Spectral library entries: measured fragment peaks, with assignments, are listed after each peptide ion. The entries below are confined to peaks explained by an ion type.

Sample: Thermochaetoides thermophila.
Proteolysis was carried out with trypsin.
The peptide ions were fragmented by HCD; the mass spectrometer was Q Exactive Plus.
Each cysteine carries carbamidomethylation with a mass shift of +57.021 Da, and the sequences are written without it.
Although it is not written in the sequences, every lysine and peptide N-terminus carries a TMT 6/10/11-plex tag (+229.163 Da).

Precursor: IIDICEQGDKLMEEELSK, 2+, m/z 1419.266
230.169	100	cleaved tag
315.258	24	a1
343.254	51	b1
376.275	41	y1
456.338	24	b2
463.307	19	y2
571.364	97	b3
576.391	24	y3
684.453	23	b4
705.434	24	y4
782.956	22	y9²⁺
815.946	9	b10²⁺
834.476	29	y5
844.475	17	b5
933.006	16	y12²⁺
963.520	12	y6
973.519	11	b6
1077.540	10	y14²⁺
1078.050	14	y14²⁺ 13C
1094.559	23	y7
1101.585	18	b7
1131.570	14	b15²⁺
1134.085	38	y15²⁺
1273.626	24	b9
1410.257	17	parent-H2O²⁺
1410.760	48	parent-NH3²⁺
Conf.: 99%

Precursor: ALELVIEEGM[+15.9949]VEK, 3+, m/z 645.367
205.064	6	int. GM[+15.9949]
230.170	9	cleaved tag
241.081	4	int. EE-H2O
243.133	9	int. LE
259.092	5	int. EE
316.094	6	int. EGM[+15.9949]-H2O
316.113	5	int. EEG
334.105	3	int. EGM[+15.9949]
372.175	3	int. IEE
376.274	32	y1
414.289	4	b2
487.306	6	y2-H2O
505.317	66	y2
543.333	21	b3
604.385	38	y3
624.035	8	parent-CH4SO³⁺
628.420	3	a4
656.417	57	b4
687.422	6	y4-CH4SO
727.492	5	a5
744.443	18	y5-CH4SO
751.420	5	y4
755.484	100	b5
808.442	12	y5
868.568	33	b6
873.486	12	y6-CH4SO
937.485	7	y6
997.610	18	b7
1002.529	8	y7-CH4SO
1066.529	5	y7
1126.649	6	b8
1183.676	7	b9
Conf.: 99%

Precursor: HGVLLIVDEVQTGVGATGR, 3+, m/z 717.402
175.119	30	y1
228.133	21	int. VGA
230.170	39	cleaved tag
318.704	52	b4²⁺
367.228	16	b1
375.246	53	b5²⁺
431.790	15	b6²⁺
461.245	34	y5
481.322	16	b7²⁺
523.318	27	b3
538.835	36	b8²⁺
603.357	33	b9²⁺
617.332	53	y7
636.401	63	b4
749.486	100	b5
829.420	25	y9-NH3
846.443	74	y9
862.569	61	b6
945.511	33	y10
961.636	27	b7
1074.546	19	y11
1189.578	34	y12
1205.707	39	b9
Conf.: 90%

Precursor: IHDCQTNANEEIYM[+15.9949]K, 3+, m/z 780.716
136.075	9	Y immonium
186.087	7	int. NA
230.170	24	cleaved tag
244.092	8	int. NE
298.173	6	b3²⁺
311.690	7	y3-CH4SO²⁺
343.253	13	b1
343.690	12	y3²⁺
373.135	11	int. NEE
376.275	51	y1
378.187	13	b4²⁺
442.217	31	b5²⁺
459.312	42	y2-CH4SO
480.312	25	b2
483.736	40	b6-H2O²⁺
492.741	17	b6²⁺
523.310	45	y2
540.757	24	b7-H2O²⁺
549.762	45	b7²⁺
576.275	8	b8-H2O²⁺
576.770	8	b8-NH3²⁺
585.281	50	b8²⁺
595.339	47	b3
622.375	100	y3-CH4SO
633.790	22	b9-NH3²⁺
642.302	23	b9²⁺
686.373	93	y3
698.311	26	b10-NH3²⁺
706.823	40	b10²⁺
735.459	36	y4-CH4SO
755.373	21	b4
762.832	22	b11-NH3²⁺
771.343	21	b11²⁺
799.457	35	y4
855.431	7	a5
864.502	26	y5-CH4SO
883.428	28	b5
928.500	22	y5
966.463	8	b6-H2O
984.476	14	b6
993.544	14	y6-CH4SO
1057.543	12	y6
1098.517	22	b7
1107.587	14	y7-CH4SO
1169.554	20	b8
1171.577	12	y7
Conf.: 99%